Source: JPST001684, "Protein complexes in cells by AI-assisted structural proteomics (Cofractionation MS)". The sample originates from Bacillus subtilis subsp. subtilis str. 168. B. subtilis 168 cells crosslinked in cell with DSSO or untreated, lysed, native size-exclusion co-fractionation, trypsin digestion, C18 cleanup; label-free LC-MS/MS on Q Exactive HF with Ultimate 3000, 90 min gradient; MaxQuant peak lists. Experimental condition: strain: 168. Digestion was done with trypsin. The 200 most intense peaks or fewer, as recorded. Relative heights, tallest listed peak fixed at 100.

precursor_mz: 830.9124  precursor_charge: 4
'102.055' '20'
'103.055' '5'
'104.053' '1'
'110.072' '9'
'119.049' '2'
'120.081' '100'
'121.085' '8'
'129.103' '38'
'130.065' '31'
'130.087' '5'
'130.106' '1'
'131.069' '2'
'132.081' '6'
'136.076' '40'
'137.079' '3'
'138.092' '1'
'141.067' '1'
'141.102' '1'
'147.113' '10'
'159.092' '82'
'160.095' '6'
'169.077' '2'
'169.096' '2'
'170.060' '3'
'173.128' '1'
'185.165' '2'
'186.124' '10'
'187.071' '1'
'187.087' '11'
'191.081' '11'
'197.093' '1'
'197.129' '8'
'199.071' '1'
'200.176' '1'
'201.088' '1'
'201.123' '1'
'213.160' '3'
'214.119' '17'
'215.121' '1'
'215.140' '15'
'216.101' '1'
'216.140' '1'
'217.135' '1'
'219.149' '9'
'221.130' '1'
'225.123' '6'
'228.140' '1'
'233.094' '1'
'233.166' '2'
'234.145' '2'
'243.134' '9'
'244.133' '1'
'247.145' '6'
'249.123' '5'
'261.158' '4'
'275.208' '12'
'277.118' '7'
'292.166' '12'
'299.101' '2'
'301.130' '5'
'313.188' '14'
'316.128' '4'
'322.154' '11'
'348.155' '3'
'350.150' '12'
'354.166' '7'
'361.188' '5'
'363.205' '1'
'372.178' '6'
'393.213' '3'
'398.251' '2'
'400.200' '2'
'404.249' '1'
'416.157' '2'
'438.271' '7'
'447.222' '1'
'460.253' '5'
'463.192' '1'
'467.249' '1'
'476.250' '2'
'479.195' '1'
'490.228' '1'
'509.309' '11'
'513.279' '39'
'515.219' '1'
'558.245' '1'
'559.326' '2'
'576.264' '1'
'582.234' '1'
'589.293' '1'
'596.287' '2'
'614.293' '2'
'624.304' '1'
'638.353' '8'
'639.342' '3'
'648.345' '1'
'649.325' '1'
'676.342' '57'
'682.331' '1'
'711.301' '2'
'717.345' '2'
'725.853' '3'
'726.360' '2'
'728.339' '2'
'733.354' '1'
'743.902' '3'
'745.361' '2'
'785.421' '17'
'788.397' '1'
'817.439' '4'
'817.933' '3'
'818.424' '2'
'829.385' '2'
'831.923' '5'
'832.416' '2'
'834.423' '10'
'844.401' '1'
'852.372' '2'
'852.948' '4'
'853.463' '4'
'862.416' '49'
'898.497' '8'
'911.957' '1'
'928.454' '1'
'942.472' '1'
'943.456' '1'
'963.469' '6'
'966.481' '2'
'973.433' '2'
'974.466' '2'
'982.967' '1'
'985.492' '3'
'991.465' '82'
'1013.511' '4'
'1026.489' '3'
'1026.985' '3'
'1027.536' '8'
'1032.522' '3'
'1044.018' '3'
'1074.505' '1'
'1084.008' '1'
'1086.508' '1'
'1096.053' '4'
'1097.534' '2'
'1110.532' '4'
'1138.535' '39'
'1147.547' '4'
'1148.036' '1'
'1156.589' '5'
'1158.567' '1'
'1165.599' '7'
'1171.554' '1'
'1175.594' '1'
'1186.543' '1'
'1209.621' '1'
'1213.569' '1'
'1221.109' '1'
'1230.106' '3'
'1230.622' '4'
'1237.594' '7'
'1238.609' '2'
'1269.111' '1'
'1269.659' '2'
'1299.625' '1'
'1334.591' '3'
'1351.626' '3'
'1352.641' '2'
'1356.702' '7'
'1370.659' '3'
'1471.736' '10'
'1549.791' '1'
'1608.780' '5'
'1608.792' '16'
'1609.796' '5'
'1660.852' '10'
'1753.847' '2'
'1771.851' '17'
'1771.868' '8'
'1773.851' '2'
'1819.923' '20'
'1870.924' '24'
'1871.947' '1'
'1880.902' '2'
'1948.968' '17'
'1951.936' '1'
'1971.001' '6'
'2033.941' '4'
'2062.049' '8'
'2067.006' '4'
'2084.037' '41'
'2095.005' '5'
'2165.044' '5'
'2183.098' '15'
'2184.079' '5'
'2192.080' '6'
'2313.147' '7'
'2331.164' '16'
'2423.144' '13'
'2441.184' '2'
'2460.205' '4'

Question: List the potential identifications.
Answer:
  RAGLDYWEFVNVVYHDSLEELFEAYKK (confidence 0.99)

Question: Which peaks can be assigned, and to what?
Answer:
  147.113 y1
  275.208 y2
  438.271 y3
  509.309 y4
  638.353 y5
  785.421 y6
  393.213 y6²⁺
  898.497 y7
  1027.536 y8
  1156.589 y9
  1269.659 y10
  1356.702 y11
  1471.736 y12
  1608.792 y13
  1771.851 y14
  1870.924 y15
  624.304 y15³⁺
  985.492 y16²⁺
  2084.037 y17
  2183.098 y18
  1165.599 y19²⁺
  1230.106 y20²⁺
  398.251 b4
  513.279 b5
  676.342 b6
  862.416 b7
  991.465 b8
  1138.535 b9
  1237.594 b10
  1351.626 b11
  725.853 b12²⁺
  1549.791 b13
  982.967 b16²⁺
  1026.489 b17²⁺
  2165.044 b18
  1147.547 b19²⁺
  2423.144 b20
  129.103 y1-H2O
  130.087 y1-NH3
  1753.847 y14-H2O
  2067.006 y17-NH3
  2313.147 y19-NH3
  2441.184 y20-H2O
  1221.109 y20-H2O²⁺
  844.401 b7-H2O
  717.345 b12-NH3²⁺
  974.466 b16-NH3²⁺
  2033.941 b17-H2O
  1074.505 b18-NH3²⁺
  648.345 a6
  834.423 a7
  963.469 a8
  1110.532 a9
  173.128 int. SL-CO
  186.124 int. VN-CO
  201.088 int. EA
  201.123 int. SL
  214.119 int. VN
  215.140 int. LE-CO
  219.149 int. FV-CO
  225.123 int. LE-H2O
  233.166 int. LF-CO
  243.134 int. LE
  247.145 int. FV
  249.123 int. EF-CO
  261.158 int. LF
  277.118 int. EF
  292.166 int. YK
  301.130 int. YH
  313.188 int. VNV
  316.128 int. WE
  322.154 int. YW-CO
  348.155 int. FEA
  350.150 int. YW
  354.166 int. LEE-H2O
  361.188 int. FVN
  363.205 int. AYK
  372.178 int. LEE
  400.200 int. VYH
  416.157 int. YHD
  460.253 int. FVNV
  476.250 int. NVVY
  479.195 int. YWE
  490.228 int. EFVN
  102.055 imm. E
  110.072 imm. H
  120.081 imm. F
  136.076 imm. Y
  159.092 imm. W
  121.085 imm. F 13C
  130.106 y1-H2O 13C
  137.079 imm. Y 13C
  160.095 imm. W 13C
  215.121 int. VN 13C
  726.360 b12²⁺ 13C
  1026.985 b17²⁺ 13C
  1352.641 b11 13C
  1609.796 y13 13C

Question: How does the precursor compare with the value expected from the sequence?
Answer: That is an error of +0.5 ppm, since the calculated m/z is 830.9120.

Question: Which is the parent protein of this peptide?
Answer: Putative tRNA (cytidine(34)-2'-O)-methyltransferase (cspR, O31590), residues 50 to 76.

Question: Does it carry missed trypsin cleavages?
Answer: After R1 and K26; 2 in total.

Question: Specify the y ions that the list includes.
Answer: y1, y2, y3, y4, y5, y6, y7, y8, y9, y10, y11, y12, y13, y14, y15, y16, y17, y18, y19 and y20.